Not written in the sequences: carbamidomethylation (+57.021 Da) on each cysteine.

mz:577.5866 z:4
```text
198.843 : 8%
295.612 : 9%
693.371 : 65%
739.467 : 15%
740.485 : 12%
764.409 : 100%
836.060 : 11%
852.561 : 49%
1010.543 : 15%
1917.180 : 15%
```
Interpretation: LVVKDLALFAGGLFVAGFDAKR (prob. 0.60)
Ions assigned:
m/z 693.37: y6
m/z 764.41: y7
m/z 1010.54: y9
m/z 739.47: b7
m/z 852.56: b8

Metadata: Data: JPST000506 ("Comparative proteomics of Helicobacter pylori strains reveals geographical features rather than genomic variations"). Sample conditions: organism: Helicobacter pylori. Digested with trypsin.